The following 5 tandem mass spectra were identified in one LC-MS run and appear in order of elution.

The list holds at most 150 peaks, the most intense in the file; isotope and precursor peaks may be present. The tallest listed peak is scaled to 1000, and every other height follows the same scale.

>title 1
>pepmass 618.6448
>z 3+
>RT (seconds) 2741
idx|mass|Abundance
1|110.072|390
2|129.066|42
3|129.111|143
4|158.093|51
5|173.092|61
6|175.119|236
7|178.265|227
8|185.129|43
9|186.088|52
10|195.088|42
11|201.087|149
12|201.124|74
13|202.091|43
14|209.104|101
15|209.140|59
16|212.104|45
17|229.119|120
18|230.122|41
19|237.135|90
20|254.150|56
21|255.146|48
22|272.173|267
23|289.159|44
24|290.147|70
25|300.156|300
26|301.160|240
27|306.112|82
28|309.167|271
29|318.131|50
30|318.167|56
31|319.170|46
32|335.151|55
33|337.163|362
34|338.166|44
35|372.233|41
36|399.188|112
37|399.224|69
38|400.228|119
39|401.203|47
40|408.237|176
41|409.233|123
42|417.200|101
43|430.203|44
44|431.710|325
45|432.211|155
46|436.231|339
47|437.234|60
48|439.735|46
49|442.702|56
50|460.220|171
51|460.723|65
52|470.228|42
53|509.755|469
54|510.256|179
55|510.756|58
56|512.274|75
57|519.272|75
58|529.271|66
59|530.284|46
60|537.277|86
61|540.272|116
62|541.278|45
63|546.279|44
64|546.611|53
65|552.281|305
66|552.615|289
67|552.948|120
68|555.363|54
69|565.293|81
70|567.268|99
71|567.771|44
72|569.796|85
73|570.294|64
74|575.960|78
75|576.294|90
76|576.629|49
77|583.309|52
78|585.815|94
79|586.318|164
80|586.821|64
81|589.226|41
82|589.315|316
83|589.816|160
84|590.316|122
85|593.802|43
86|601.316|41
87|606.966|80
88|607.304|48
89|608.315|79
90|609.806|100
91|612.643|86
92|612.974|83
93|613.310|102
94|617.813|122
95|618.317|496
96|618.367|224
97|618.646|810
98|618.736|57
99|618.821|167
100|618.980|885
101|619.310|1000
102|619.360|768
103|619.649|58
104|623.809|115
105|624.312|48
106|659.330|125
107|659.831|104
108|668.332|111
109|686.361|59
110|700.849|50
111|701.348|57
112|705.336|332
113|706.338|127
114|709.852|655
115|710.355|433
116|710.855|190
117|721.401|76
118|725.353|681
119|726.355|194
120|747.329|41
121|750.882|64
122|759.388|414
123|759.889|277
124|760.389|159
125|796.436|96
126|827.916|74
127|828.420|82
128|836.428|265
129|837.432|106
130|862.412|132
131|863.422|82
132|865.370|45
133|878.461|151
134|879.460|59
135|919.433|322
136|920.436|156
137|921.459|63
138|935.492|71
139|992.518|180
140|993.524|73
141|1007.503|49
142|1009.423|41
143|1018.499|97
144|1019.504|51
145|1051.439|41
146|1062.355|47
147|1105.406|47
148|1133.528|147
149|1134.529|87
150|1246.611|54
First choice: GAAHVTAIDVGHGQMHPR (confident)
Molecular formula: C78H124N28O23S
Theoretical neutral mass: 1852.9115 Da
Organism: Rhizobium etli
Peak labels: 110.072 -> immonium H; 129.066 -> b(2); 158.093 -> y(1)-NH3; 173.092 -> internal TA; 175.119 -> y(1); 185.129 -> internal AI; 186.088 -> internal GQ; 195.088 -> internal GH; 201.124 -> internal VT; 209.104 -> internal AH; 209.140 -> internal HV-CO; 229.119 -> internal ID; 230.122 -> internal ID+i; 237.135 -> internal HV; 255.146 -> y(2)-NH3; 272.173 -> y(2); 300.156 -> internal AID; 309.167 -> a(4); 337.163 -> b(4); 338.166 -> b(4)+i; 399.224 -> internal AIDV; 401.203 -> internal TAID; 408.237 -> a(5); 409.233 -> y(3); 431.710 -> y(7)²⁺; 432.211 -> y(7)²⁺+i; 436.231 -> b(5); 437.234 -> b(5)+i; 460.220 -> y(8)²⁺; 460.723 -> y(8)²⁺+i; 509.755 -> y(9)²⁺; 510.256 -> y(9)²⁺+i; 510.756 -> y(9)²⁺+2i; 519.272 -> b(6)-H2O; 537.277 -> b(6); 540.272 -> y(4); 541.278 -> y(4)+i; 552.281 -> y(15)³⁺; 552.615 -> y(15)³⁺+i; 552.948 -> y(15)³⁺+2i; 565.293 -> b(12)²⁺; 567.268 -> y(10)²⁺; 567.771 -> y(10)²⁺+i; 575.960 -> y(16)³⁺; 576.294 -> y(16)³⁺+i; 576.629 -> y(16)³⁺+2i; 593.802 -> b(13)²⁺; 608.315 -> b(7); 612.643 -> prec-H2O³⁺; 612.974 -> prec-H2O³⁺+i; 613.310 -> prec-H2O³⁺+2i; 618.646 -> prec³⁺; 618.980 -> prec³⁺+i; 619.310 -> prec³⁺+2i; 619.649 -> prec³⁺+3i; 623.809 -> y(11)²⁺; 624.312 -> y(11)²⁺+i; 659.330 -> y(12)²⁺; 659.831 -> y(12)²⁺+i; 668.332 -> y(5); 700.849 -> y(13)-H2O²⁺; 701.348 -> y(13)-H2O²⁺+i; 709.852 -> y(13)²⁺; 710.355 -> y(13)²⁺+i; 710.855 -> y(13)²⁺+2i; 721.401 -> b(8); 725.353 -> y(6); 726.355 -> y(6)+i; 759.388 -> y(14)²⁺; 759.889 -> y(14)²⁺+i; 760.389 -> y(14)²⁺+2i; 827.916 -> y(15)²⁺; 828.420 -> y(15)²⁺+i; 836.428 -> b(9); 837.432 -> b(9)+i; 862.412 -> y(7); 863.422 -> y(7)+i; 919.433 -> y(8); 920.436 -> y(8)+i; 935.492 -> b(10); 992.518 -> b(11); 993.524 -> b(11)+i; 1018.499 -> y(9); 1019.504 -> y(9)+i; 1133.528 -> y(10); 1134.529 -> y(10)+i; 1246.611 -> y(11)

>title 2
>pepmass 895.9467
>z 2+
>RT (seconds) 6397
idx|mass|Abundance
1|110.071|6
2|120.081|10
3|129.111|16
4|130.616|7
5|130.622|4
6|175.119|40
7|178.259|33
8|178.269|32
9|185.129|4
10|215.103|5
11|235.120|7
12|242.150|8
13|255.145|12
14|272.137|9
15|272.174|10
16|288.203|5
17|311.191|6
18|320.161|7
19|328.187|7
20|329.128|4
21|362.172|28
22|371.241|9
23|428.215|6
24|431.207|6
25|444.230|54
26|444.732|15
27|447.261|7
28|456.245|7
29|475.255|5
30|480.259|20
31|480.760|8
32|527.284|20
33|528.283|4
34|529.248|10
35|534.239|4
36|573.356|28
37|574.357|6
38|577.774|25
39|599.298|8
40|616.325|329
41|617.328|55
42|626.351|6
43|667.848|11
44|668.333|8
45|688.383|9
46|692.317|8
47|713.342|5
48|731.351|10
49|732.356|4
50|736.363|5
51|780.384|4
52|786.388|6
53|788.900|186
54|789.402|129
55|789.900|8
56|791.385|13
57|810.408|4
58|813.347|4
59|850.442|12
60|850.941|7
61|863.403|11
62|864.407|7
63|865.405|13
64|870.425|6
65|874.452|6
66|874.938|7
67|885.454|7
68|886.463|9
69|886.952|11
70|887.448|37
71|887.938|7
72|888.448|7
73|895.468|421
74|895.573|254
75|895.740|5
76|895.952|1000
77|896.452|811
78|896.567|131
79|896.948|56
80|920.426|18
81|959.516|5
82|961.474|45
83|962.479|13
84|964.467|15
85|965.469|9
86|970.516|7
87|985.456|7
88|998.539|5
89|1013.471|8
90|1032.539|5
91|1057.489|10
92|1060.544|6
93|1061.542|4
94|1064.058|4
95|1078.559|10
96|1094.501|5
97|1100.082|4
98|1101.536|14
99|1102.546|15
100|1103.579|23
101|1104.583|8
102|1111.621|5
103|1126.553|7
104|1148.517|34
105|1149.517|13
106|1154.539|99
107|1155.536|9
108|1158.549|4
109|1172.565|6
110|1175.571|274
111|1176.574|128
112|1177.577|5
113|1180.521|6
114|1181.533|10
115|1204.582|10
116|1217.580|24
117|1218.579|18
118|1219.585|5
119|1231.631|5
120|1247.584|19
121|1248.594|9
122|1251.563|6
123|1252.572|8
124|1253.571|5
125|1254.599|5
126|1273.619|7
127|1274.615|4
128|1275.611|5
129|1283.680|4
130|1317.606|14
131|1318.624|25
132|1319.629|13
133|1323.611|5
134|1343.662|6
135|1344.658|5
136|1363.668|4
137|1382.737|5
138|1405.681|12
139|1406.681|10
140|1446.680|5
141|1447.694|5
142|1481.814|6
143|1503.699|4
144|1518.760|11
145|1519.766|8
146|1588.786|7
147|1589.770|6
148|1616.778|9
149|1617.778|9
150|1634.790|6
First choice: VDIQAVYDRDPAC(cam)LR (confident)
Molecular formula: C76H123N23O25S
Theoretical neutral mass: 1789.8781 Da
Organism: Rhizobium etli
Peak labels: 175.119 -> y(1); 215.103 -> b(2); 242.150 -> internal IQ; 272.137 -> internal DR; 288.203 -> y(2); 328.187 -> b(3); 329.128 -> internal PAC(cam); 428.215 -> internal DIQA; 431.207 -> y(3)-NH3; 444.230 -> y(7)²⁺; 444.732 -> y(7)²⁺+i; 456.245 -> b(4); 527.284 -> b(5); 528.283 -> b(5)+i; 599.298 -> y(5)-NH3; 616.325 -> y(5); 617.328 -> y(5)+i; 626.351 -> b(6); 668.333 -> y(11)²⁺; 713.342 -> y(6)-H2O; 731.351 -> y(6); 732.356 -> y(6)+i; 780.384 -> y(13)-NH3²⁺; 788.900 -> y(13)²⁺; 789.402 -> y(13)²⁺+i; 789.900 -> y(13)²⁺+2i; 870.425 -> y(7)-NH3; 887.448 -> y(7); 888.448 -> y(7)+i; 895.952 -> prec²⁺; 896.452 -> prec²⁺+i; 896.948 -> prec²⁺+2i; 985.456 -> y(8)-NH3; 1060.544 -> b(9); 1061.542 -> b(9)+i; 1148.517 -> y(9)-NH3; 1149.517 -> y(9)-NH3+i; 1158.549 -> b(10)-NH3; 1175.571 -> b(10); 1176.574 -> b(10)+i; 1177.577 -> b(10)+2i; 1247.584 -> y(10)-NH3; 1248.594 -> y(10)-NH3+i; 1318.624 -> y(11)-NH3; 1319.629 -> y(11)-NH3+i; 1343.662 -> b(12); 1344.658 -> b(12)+i; 1446.680 -> y(12)-NH3; 1447.694 -> y(12)-NH3+i; 1503.699 -> b(13); 1588.786 -> a(14); 1616.778 -> b(14); 1617.778 -> b(14)+i

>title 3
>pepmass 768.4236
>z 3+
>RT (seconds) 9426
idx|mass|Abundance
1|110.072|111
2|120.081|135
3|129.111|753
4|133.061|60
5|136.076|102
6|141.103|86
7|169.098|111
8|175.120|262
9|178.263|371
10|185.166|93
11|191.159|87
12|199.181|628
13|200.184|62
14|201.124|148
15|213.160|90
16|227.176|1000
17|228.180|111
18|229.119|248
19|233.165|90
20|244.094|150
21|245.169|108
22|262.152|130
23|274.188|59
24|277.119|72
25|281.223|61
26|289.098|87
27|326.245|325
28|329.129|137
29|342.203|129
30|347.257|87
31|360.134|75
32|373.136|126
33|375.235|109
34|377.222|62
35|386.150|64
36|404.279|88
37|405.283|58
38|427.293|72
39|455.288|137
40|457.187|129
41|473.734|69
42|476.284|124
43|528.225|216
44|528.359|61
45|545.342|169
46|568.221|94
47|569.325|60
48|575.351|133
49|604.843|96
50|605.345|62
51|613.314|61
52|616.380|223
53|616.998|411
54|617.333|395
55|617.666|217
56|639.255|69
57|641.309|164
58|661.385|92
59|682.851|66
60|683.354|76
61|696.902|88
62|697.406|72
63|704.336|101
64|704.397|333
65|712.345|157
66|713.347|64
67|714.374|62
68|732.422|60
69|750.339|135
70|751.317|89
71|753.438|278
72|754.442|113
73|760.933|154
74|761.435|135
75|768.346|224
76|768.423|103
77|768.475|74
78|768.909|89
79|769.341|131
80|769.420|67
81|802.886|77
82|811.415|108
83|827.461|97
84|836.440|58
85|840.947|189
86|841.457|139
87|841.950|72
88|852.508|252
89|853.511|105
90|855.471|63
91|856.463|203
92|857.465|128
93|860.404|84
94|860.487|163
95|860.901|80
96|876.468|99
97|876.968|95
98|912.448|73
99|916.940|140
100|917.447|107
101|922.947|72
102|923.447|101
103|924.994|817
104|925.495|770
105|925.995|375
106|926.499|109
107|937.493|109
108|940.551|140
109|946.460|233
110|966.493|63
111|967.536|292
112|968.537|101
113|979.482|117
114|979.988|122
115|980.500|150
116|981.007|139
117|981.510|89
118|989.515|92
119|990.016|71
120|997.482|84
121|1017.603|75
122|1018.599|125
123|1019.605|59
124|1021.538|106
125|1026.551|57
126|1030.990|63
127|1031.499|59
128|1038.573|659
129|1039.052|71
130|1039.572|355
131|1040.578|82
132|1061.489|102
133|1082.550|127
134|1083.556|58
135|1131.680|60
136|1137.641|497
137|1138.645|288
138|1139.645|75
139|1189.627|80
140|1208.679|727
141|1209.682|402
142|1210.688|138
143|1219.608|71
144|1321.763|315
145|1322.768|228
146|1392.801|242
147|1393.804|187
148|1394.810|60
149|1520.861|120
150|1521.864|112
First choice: ILVEPAC(cam)GAALAVADVHAGLLSR (confident)
Molecular formula: C101H171N29O30S
Theoretical neutral mass: 2302.2467 Da
Organism: Rhizobium etli
Peak labels: 110.072 -> immonium H; 141.103 -> internal PA-CO; 169.098 -> internal PA; 175.120 -> y(1); 185.166 -> internal LV-CO; 199.181 -> a(2); 200.184 -> a(2)+i; 201.124 -> internal LS; 213.160 -> internal LV; 227.176 -> b(2); 228.180 -> b(2)+i; 229.119 -> internal VE; 262.152 -> y(2); 289.098 -> internal AC(cam)G; 326.245 -> b(3); 329.129 -> internal PAC(cam); 342.203 -> internal LVE; 360.134 -> internal AC(cam)GA; 375.235 -> y(3); 377.222 -> y(7)²⁺; 386.150 -> internal PAC(cam)G; 427.293 -> a(4); 455.288 -> b(4); 457.187 -> internal PAC(cam)GA; 528.225 -> internal PAC(cam)GAA; 545.342 -> y(5); 569.325 -> y(11)²⁺; 604.843 -> y(12)²⁺; 605.345 -> y(12)²⁺+i; 616.380 -> y(6); 661.385 -> y(13)²⁺; 696.902 -> y(14)²⁺; 697.406 -> y(14)²⁺+i; 732.422 -> y(15)²⁺; 753.438 -> y(7); 754.442 -> y(7)+i; 760.933 -> y(16)²⁺; 761.435 -> y(16)²⁺+i; 768.423 -> prec³⁺; 840.947 -> y(17)²⁺; 852.508 -> y(8); 853.511 -> y(8)+i; 876.468 -> y(18)²⁺; 876.968 -> y(18)²⁺+i; 924.994 -> y(19)²⁺; 925.495 -> y(19)²⁺+i; 925.995 -> y(19)²⁺+2i; 926.499 -> y(19)²⁺+3i; 967.536 -> y(9); 968.537 -> y(9)+i; 989.515 -> y(20)²⁺; 990.016 -> y(20)²⁺+i; 1021.538 -> y(10)-NH3; 1038.573 -> y(10); 1039.052 -> y(21)²⁺; 1039.572 -> y(10)+i; 1040.578 -> y(10)+2i; 1137.641 -> y(11); 1138.645 -> y(11)+i; 1139.645 -> y(11)+2i; 1208.679 -> y(12); 1209.682 -> y(12)+i; 1210.688 -> y(12)+2i; 1321.763 -> y(13); 1322.768 -> y(13)+i; 1392.801 -> y(14); 1393.804 -> y(14)+i; 1394.810 -> y(14)+2i; 1520.861 -> y(16); 1521.864 -> y(16)+i

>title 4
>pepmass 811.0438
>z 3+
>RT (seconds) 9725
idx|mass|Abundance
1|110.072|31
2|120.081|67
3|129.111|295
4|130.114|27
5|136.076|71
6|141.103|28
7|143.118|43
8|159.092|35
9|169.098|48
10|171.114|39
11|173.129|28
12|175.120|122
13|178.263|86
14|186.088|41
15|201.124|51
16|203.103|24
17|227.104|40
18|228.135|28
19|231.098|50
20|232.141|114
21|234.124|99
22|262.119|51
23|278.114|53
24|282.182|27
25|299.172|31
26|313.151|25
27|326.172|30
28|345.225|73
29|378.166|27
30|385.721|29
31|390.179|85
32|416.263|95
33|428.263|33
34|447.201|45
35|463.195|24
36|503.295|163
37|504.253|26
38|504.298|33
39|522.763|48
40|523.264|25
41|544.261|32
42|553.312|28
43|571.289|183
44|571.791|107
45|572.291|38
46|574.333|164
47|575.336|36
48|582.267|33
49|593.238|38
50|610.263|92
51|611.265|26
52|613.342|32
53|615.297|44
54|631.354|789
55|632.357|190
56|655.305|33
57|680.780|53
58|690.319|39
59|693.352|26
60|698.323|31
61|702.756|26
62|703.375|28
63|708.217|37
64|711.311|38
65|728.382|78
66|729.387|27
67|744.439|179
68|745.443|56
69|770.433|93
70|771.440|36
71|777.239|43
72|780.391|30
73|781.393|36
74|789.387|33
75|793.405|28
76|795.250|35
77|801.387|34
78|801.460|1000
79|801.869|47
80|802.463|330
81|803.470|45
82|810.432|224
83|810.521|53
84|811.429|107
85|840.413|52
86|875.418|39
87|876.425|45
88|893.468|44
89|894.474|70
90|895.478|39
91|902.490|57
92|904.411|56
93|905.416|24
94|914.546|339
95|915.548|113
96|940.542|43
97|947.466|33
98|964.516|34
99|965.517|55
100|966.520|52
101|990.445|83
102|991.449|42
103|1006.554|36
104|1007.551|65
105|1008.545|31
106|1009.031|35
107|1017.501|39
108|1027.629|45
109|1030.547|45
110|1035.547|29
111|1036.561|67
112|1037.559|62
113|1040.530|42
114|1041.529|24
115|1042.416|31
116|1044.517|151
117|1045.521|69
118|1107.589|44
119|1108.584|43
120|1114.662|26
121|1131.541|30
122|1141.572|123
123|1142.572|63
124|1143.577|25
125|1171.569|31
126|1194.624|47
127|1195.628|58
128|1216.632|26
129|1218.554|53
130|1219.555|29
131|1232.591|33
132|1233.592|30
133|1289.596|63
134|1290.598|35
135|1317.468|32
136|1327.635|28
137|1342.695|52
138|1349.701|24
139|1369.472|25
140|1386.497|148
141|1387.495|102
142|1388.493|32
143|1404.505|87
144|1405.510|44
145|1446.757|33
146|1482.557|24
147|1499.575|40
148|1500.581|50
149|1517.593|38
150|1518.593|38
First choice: NFQGYTTDDC(cam)DSLIGLGASAIGR (confident)
Molecular formula: C102H159N29O38S
Theoretical neutral mass: 2430.1122 Da
Organism: Rhizobium etli
Peak labels: 120.081 -> immonium F; 136.076 -> immonium Y; 143.118 -> internal IG-CO; 171.114 -> internal IG; 173.129 -> internal SL-CO; 175.120 -> y(1); 186.088 -> internal QG; 201.124 -> internal SL; 203.103 -> internal TT; 228.135 -> internal GLG; 232.141 -> y(2); 234.124 -> a(2); 262.119 -> b(2); 299.172 -> internal GLGA; 345.225 -> y(3); 390.179 -> b(3); 416.263 -> y(4); 447.201 -> b(4); 503.295 -> y(5); 504.298 -> y(5)+i; 574.333 -> y(6); 575.336 -> y(6)+i; 582.267 -> a(5); 593.238 -> b(5)-NH3; 610.263 -> b(5); 611.265 -> b(5)+i; 613.342 -> y(7)-H2O; 631.354 -> y(7); 632.357 -> y(7)+i; 711.311 -> b(6); 744.439 -> y(8); 745.443 -> y(8)+i; 801.387 -> y(16)-H2O²⁺; 801.460 -> y(9); 802.463 -> y(9)+i; 803.470 -> y(9)+2i; 914.546 -> y(10); 915.548 -> y(10)+i; 1027.629 -> y(11); 1042.416 -> b(9); 1114.662 -> y(12); 1317.468 -> b(11); 1386.497 -> b(12)-H2O; 1387.495 -> b(12)-H2O+i; 1388.493 -> b(12)-H2O+2i; 1404.505 -> b(12); 1405.510 -> b(12)+i; 1499.575 -> b(13)-H2O; 1500.581 -> b(13)-H2O+i; 1517.593 -> b(13); 1518.593 -> b(13)+i

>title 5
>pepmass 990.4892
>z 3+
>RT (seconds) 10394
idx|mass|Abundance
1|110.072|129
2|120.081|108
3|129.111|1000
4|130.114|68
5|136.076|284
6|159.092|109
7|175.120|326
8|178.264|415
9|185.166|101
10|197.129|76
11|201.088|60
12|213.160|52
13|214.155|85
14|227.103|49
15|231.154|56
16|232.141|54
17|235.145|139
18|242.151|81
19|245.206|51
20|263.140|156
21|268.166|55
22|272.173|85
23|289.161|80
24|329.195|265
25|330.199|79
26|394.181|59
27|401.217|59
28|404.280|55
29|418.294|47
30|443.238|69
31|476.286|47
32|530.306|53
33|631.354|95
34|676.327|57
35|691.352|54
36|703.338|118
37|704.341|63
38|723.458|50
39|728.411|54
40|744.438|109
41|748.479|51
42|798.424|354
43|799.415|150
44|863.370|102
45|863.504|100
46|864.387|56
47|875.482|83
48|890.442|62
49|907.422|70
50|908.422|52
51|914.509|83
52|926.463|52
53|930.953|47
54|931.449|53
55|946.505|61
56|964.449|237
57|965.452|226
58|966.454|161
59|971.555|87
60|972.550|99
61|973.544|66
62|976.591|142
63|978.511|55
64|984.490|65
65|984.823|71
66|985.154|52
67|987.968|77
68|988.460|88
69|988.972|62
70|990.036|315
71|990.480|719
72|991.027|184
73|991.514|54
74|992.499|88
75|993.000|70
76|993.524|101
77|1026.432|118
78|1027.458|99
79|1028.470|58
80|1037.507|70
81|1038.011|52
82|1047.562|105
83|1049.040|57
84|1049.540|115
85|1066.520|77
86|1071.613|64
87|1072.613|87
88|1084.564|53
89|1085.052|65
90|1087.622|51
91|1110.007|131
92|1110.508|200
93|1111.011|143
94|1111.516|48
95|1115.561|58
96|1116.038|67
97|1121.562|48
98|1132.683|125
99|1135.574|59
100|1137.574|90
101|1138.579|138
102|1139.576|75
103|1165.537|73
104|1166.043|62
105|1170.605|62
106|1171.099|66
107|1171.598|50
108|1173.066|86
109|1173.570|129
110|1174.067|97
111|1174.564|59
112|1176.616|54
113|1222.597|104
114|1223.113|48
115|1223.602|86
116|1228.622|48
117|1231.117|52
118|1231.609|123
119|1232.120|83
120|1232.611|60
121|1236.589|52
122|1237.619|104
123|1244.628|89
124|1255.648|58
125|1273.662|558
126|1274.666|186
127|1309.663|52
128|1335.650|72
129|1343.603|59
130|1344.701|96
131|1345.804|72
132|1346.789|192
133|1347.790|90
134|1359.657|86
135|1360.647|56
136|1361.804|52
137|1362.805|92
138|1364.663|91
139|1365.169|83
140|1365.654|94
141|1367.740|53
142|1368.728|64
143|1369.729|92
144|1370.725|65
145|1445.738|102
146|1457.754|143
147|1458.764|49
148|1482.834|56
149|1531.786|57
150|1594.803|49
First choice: QLSGEDATALGFNAHGGVGC(cam)ISVTANVAPR (probable)
Molecular formula: C125H201N39O43S
Theoretical neutral mass: 2968.4461 Da
Organism: Rhizobium etli
Peak labels: 110.072 -> immonium H; 120.081 -> immonium F; 175.120 -> y(1); 214.155 -> a(2); 242.151 -> b(2); 272.173 -> y(2); 728.411 -> y(7); 890.442 -> y(18)²⁺; 914.509 -> y(9); 984.490 -> prec-H2O³⁺; 984.823 -> prec-H2O³⁺+i; 985.154 -> prec-H2O³⁺+2i; 992.499 -> y(20)²⁺; 993.000 -> y(20)²⁺+i; 1049.040 -> y(21)²⁺; 1049.540 -> y(21)²⁺+i; 1084.564 -> y(22)²⁺; 1170.605 -> y(24)²⁺; 1171.099 -> y(24)²⁺+i; 1171.598 -> y(24)²⁺+2i; 1364.663 -> y(28)²⁺; 1365.169 -> y(28)²⁺+i; 1457.754 -> y(15); 1458.764 -> y(15)+i; 1594.803 -> y(16)

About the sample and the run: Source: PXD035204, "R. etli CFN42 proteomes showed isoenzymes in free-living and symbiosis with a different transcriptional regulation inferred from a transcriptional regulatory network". The biological material was derived from Rhizobium etli CFN 42. Sample details: strain: CFN42; material: free-living cells; setting: free-living culture; time: 6 h growth; medium: minimal medium with ammonium chloride and succinate. Proteins were subjected to digestion with trypsin. Data were collected with HCD fragmentation on LTQ.